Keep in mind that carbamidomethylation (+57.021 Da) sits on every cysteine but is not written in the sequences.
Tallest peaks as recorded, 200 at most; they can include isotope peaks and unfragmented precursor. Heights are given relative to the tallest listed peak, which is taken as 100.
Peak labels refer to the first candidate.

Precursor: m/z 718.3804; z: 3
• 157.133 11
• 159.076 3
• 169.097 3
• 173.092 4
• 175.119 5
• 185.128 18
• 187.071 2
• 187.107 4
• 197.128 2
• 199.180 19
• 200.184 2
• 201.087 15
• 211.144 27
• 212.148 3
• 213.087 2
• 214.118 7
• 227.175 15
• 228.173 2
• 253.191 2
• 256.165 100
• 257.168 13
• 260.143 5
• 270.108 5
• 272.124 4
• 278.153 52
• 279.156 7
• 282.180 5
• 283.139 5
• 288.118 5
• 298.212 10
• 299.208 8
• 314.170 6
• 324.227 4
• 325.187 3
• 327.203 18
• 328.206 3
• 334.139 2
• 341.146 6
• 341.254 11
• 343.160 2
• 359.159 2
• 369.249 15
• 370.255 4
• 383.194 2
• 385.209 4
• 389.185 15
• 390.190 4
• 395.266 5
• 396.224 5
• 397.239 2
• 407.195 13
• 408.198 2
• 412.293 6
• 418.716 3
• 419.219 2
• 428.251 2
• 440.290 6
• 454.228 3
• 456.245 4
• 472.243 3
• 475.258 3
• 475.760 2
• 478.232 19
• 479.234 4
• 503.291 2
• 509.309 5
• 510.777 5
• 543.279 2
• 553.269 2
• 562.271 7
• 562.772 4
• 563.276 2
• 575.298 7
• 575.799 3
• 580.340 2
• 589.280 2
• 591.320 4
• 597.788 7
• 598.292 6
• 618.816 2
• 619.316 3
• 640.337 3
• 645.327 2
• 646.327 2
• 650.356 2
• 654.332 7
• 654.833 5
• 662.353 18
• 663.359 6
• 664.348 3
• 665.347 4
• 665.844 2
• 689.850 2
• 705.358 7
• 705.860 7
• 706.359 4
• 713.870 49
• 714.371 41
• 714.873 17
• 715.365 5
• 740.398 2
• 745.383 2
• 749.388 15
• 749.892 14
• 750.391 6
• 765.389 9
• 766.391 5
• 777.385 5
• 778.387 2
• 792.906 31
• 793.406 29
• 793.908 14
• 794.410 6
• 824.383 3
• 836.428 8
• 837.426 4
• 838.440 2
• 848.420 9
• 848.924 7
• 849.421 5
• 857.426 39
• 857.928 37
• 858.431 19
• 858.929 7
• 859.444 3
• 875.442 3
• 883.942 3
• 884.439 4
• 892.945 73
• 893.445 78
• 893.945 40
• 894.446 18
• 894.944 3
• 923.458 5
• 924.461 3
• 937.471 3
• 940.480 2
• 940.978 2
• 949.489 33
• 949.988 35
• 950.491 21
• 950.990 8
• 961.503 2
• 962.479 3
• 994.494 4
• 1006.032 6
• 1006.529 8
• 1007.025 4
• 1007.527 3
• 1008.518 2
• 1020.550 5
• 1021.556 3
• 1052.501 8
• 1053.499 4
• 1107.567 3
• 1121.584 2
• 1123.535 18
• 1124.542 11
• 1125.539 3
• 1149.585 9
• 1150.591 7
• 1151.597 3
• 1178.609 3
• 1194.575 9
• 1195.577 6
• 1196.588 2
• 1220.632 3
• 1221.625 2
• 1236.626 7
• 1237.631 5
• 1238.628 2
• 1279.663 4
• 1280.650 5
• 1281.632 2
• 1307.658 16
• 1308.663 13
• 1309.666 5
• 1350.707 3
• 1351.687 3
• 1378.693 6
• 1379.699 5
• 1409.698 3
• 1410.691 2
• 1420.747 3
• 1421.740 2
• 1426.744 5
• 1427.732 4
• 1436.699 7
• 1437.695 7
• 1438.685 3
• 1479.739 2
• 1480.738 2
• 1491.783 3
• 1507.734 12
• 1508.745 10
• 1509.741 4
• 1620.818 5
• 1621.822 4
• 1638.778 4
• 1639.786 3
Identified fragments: internal-AL-CO at 157.133; internal-SA at 159.076; internal-AP at 169.097; internal-AE-CO at 173.092; internal-AL at 185.128; internal-AD at 187.071; internal-LL-CO at 199.180; internal-LL-CO M+1 at 200.184; internal-AE at 201.087; internal-LL at 227.175; a3 at 228.173; b3 at 256.165; b3 M+1 at 257.168; y2-H2O at 260.143; internal-AES-H2O at 270.108; y2 at 278.153; y2 M+1 at 279.156; internal-AES at 288.118; internal-ALL at 298.212; internal-LAE at 314.170; a4 at 341.254; internal-AESA at 359.159; b4 at 369.249; b4 M+1 at 370.255; internal-ALAE at 385.209; y3-H2O at 389.185; y3-H2O M+1 at 390.190; y3 at 407.195; y3 M+1 at 408.198; a5 at 412.293; b5 at 440.290; y4 at 478.232; y4 M+1 at 479.234; y5 at 591.320; y6-NH3 at 645.327; y6 at 662.353; y6 M+1 at 663.359; y12++ at 665.347; y12++ M+1 at 665.844; y13-NH3++ at 705.358; y13-NH3++ M+1 at 705.860; y13-NH3++ M+2 at 706.359; y13++ at 713.870; y13++ M+1 at 714.371; y13++ M+2 at 714.873; y14++ at 749.388; y14++ M+1 at 749.892; y14++ M+2 at 750.391; y7 at 777.385; y7 M+1 at 778.387; y15++ at 792.906; y15++ M+1 at 793.406; y15++ M+2 at 793.908; y15++ M+3 at 794.410; y8 at 848.420; y8 M+1 at 849.421; y16++ at 857.426; y16++ M+1 at 857.928; y16++ M+2 at 858.431; y16++ M+3 at 858.929; y17-H2O++ at 883.942; y17-NH3++ at 884.439; y17++ at 892.945; y17++ M+1 at 893.445; y17++ M+2 at 893.945; y17++ M+3 at 894.446; y18-H2O++ at 940.480; y18-H2O++ M+1 at 940.978; y18++ at 949.489; y18++ M+1 at 949.988; y18++ M+2 at 950.491; y18++ M+3 at 950.990; y9 at 961.503; y19++ at 1006.032; y19++ M+1 at 1006.529; y19++ M+2 at 1007.025; y19++ M+3 at 1007.527; y13-NH3 at 1409.698; y13-NH3 M+1 at 1410.691; y13 at 1426.744; b15 at 1491.783
Leading candidate: AALLAESAPPRDIADALAEMK (very strong)
Modifications: none
Calculated monoisotopic mass: 2152.1198 Da
Precursor error: -0.2 ppm
Intensity explained: 67%
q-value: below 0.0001
Protein: Nucleoside triphosphate pyrophosphatase (SPO3892, Q5LLN0)
Residues: 39-59
Precursor neutral mass: 2152.119 Da
Order taken from the database: P10-D12, M20-K21

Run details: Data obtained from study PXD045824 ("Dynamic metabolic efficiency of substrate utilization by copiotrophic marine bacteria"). The study covers Alteromonas macleodii and Ruegeria pomeroyi DSS-3. Sample details: strain: DSS-3; material: cells; medium: glucose + acetate. Proteins were subjected to digestion with trypsin. Measured on Orbitrap Fusion.